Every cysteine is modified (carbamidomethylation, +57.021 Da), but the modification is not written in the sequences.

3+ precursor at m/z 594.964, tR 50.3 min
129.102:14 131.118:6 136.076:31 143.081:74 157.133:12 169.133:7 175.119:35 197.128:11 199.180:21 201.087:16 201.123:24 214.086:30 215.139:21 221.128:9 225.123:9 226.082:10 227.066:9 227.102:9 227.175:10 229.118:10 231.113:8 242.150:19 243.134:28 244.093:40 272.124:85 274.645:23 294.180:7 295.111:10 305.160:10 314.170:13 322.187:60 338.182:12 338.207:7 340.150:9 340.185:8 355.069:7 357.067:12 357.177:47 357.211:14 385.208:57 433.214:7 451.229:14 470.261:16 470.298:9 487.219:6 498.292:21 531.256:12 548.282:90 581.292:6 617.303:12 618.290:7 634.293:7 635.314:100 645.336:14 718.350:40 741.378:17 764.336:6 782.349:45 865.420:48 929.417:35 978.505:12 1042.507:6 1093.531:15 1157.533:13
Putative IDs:
1) AAELIQDIFM[+15.9949]SPEFR	0.99
PTMs: oxidation on M10; Molecular formula: C80H123N19O25S; Monoisotopic mass: 1781.8658 Da; Cleavages seen: 13 of 14; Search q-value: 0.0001; Source protein: Glycerol-3-phosphate dehydrogenase [NAD(P)+] (gpsA, A3DE75); Neutral mass: 1781.870 Da
Fragment assignments: 175.119 is y1, 322.187 is y2, 451.229 is y3, 548.282 is y4, 274.645 is y4++, 635.314 is y5, 782.349 is y6, 929.417 is y7, 1042.507 is y8, 1157.533 is y9, 143.081 is b2, 272.124 is b3, 385.208 is b4, 498.292 is b5, 741.378 is b7, 305.160 is y2-NH3, 531.256 is y4-NH3, 617.303 is y5-H2O, 618.290 is y5-NH3, 718.350 is y6-CH4SO, 764.336 is y6-H2O, 865.420 is y7-CH4SO, 978.505 is y8-CH4SO, 1093.531 is y9-CH4SO, 634.293 is y10-H2O++, 357.211 is a4, 470.298 is a5, 199.180 is LI-CO internal, 201.087 is AE internal, 201.123 is DI-CO internal, 215.139 is EL-CO internal, 225.123 is EL-H2O internal, 227.102 is PE internal, 227.175 is LI internal, 229.118 is DI internal, 242.150 is IQ internal, 243.134 is EL internal, 244.093 is QD internal, 295.111 is FM[+15.9949] internal, 314.170 is AEL internal, 357.177 is IQD internal, 470.261 is LIQD internal

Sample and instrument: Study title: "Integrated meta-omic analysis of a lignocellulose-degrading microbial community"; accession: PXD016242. Sample details: organism: SEM1b microbial consortium (Ruminiclostridium thermocellum, Coprothermobacter proteolyticus, Methanothermobacter thermautotrophicus and others); material: cells from culture; medium: spruce cellulose medium; time: 13 h. Proteins were subjected to digestion with trypsin. Instrument and fragmentation method: Q Exactive, HCD.